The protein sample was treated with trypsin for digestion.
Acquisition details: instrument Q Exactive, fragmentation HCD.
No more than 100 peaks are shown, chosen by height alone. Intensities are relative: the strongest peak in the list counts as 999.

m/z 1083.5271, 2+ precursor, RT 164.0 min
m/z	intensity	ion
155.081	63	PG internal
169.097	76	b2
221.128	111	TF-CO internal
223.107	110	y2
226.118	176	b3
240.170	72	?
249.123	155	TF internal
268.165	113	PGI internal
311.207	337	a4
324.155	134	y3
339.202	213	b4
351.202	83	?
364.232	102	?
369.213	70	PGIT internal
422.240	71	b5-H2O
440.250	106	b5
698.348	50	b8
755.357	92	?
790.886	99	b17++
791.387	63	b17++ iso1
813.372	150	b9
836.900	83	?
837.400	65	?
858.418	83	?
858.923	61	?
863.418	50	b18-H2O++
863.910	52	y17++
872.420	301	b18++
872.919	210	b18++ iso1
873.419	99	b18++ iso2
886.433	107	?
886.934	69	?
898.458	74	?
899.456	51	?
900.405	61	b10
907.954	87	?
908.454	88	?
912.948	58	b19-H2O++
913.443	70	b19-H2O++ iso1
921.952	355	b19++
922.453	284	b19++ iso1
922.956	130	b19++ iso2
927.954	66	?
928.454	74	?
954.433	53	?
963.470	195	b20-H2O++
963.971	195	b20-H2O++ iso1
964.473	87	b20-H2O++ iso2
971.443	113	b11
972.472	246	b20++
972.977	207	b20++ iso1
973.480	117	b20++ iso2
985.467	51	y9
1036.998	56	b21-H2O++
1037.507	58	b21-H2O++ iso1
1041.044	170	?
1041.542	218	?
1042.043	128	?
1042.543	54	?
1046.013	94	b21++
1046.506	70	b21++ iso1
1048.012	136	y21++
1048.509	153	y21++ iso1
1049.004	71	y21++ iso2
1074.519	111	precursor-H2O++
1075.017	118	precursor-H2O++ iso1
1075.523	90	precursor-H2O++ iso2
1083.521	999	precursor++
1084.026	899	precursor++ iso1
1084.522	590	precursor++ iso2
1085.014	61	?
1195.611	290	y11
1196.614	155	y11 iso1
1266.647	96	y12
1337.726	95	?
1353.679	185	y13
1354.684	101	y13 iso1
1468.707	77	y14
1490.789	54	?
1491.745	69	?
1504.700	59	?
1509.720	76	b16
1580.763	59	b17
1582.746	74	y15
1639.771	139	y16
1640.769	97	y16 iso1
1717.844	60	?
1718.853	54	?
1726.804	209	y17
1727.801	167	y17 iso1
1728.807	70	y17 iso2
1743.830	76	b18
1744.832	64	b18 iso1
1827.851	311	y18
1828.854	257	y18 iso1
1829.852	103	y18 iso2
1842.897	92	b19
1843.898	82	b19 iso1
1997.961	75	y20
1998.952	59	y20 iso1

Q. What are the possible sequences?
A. APGITSGNDSAPLRGDAYVTFG
Match confidence: very high, 99%

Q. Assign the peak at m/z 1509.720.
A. It is b16 at m/z 1509.720: the first 16 residues (APGITSGNDSAPLRGD), charge 1+.

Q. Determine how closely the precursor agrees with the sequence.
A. Error in ppm: +0.3 (calculated m/z 1083.5267).